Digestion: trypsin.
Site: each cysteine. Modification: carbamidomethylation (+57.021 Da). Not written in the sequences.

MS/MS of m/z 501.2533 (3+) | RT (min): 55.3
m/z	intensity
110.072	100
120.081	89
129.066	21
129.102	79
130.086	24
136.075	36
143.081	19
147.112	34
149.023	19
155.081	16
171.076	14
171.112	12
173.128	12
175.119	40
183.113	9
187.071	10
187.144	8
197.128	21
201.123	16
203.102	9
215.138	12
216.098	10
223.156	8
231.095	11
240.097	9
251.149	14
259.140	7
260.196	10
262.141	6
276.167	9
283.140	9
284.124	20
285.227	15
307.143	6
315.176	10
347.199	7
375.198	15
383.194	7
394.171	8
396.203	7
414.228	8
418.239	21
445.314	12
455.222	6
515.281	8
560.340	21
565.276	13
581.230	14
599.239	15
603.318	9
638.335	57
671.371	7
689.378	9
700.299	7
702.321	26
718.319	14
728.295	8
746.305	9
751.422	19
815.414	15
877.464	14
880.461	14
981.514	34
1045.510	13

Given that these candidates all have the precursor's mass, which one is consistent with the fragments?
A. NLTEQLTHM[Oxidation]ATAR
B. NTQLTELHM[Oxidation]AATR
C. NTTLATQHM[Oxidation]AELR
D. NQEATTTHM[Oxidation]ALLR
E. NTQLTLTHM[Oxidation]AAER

B, which is NTQLTELHM[Oxidation]AATR. b and y ions matched: 5 for A, 9 for B, 2 for C, 1 for D and 5 for E.

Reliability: very high
Fragment assignments: imm H at 110.072; y6-CH4SO+ at 638.335; y1+ at 175.119; y9-CH4SO+ at 981.514; y4+ at 418.239; y7-CH4SO+ at 751.422; y7+ at 815.414; y8-CH4SO+ at 880.461; y5+ at 565.276; y9+ at 1045.510; b2+ at 216.098; y5++ at 283.140; y2+ at 276.167; y3+ at 347.199; y2-NH3+ at 259.140